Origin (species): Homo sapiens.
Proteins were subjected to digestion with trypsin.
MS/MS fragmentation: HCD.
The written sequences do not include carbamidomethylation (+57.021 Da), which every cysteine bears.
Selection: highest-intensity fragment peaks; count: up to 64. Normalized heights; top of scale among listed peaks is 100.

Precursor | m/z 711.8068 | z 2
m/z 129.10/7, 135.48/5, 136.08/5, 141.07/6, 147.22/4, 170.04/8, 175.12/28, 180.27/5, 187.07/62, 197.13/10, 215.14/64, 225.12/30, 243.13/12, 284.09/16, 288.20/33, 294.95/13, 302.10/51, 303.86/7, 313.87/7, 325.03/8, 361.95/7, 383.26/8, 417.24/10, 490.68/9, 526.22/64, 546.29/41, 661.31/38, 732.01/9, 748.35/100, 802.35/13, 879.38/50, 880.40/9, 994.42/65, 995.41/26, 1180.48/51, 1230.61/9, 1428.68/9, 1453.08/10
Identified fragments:
- 175.12: y1+
- 187.07: GE internal
- 215.14: a2+
- 225.12: b2-H2O+
- 243.13: b2+
- 284.09: GEN[Deamidated]-H2O internal
- 288.20: y2+
- 302.10: GEN[Deamidated] internal
- 417.24: y3+
- 526.22: b5-H2O+
- 546.29: y4+
- 661.31: y5+
- 748.35: y6+
- 879.38: y7+
- 994.42: y8+
- 1180.48: y10+
Sequence: ELGEN[Deamidated]MSDEELR
Assignment confidence: 99%
PTMs: deamidation on N5 | Calculated mass: 1421.5980 Da | Matched intensity: 79% | Bond coverage: 9 of 11 | Protein's organism: Homo sapiens | Residues whose order the peaks leave open: E1-L2, G3-E4